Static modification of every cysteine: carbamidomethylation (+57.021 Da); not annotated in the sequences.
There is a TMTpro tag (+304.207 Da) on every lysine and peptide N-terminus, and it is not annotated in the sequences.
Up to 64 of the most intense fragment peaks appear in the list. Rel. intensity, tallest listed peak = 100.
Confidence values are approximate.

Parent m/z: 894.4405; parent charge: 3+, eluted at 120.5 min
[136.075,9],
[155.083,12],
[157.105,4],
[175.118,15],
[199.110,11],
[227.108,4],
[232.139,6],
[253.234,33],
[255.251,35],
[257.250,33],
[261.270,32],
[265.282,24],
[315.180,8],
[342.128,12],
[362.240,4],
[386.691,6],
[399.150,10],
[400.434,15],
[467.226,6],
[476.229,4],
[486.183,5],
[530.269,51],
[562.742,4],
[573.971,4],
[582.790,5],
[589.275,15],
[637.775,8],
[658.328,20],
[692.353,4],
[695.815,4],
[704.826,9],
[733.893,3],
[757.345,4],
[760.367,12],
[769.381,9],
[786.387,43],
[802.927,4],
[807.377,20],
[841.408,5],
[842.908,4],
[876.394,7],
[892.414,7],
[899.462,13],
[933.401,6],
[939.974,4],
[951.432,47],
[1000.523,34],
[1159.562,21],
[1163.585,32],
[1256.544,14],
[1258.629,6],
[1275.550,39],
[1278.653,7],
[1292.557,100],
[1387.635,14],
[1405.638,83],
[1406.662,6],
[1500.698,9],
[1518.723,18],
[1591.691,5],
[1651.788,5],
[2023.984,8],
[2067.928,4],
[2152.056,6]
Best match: GTDNDSGPEDLIYTIQQPSNGR, firm, 99%
Mods: only the fixed ones | Error: +3.6 ppm | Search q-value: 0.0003 | Neutral mass: 2680.300 Da
Ions assigned:
[136.075,9] immonium Y,
[155.083,12] int GP,
[157.105,4] ?,
[175.118,15] y1,
[199.110,11] ?,
[227.108,4] ?,
[232.139,6] y2,
[253.234,33] ?,
[255.251,35] ?,
[257.250,33] ?,
[261.270,32] ?,
[265.282,24] ?,
[315.180,8] ?,
[342.128,12] int PED,
[362.240,4] b1,
[386.691,6] ?,
[399.150,10] int GPED,
[400.434,15] ?,
[467.226,6] ?,
[476.229,4] ?,
[486.183,5] ?,
[530.269,51] y5,
[562.742,4] ?,
[573.971,4] ?,
[582.790,5] ?,
[589.275,15] ?,
[637.775,8] ?,
[658.328,20] y6,
[692.353,4] b4,
[695.815,4] ?,
[704.826,9] ?,
[733.893,3] ?,
[757.345,4] ?,
[760.367,12] ?,
[769.381,9] ?,
[786.387,43] y7,
[802.927,4] ?,
[807.377,20] b5,
[841.408,5] ?,
[842.908,4] ?,
[876.394,7] b6-H2O,
[892.414,7] ?,
[899.462,13] y8,
[933.401,6] ?,
[939.974,4] ?,
[951.432,47] b7,
[1000.523,34] y9,
[1159.562,21] ?,
[1163.585,32] y10,
[1256.544,14] ?,
[1258.629,6] ?,
[1275.550,39] b10-NH3,
[1278.653,7] ?,
[1292.557,100] b10,
[1387.635,14] b11-H2O,
[1405.638,83] b11,
[1406.662,6] ?,
[1500.698,9] b12-H2O,
[1518.723,18] b12,
[1591.691,5] ?,
[1651.788,5] ?,
[2023.984,8] b16,
[2067.928,4] ?,
[2152.056,6] b17

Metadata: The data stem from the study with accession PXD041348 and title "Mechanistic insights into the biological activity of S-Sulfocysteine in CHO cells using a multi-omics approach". This one is from Cricetulus griseus. Experimental condition: run type: fraction series; strain: CHO-K1 GS; material: cells; extract: tryptic peptides, high pH reversed-phase fraction; fraction: fraction 1. The digesting enzyme was trypsin. MS used: timsTOF Pro.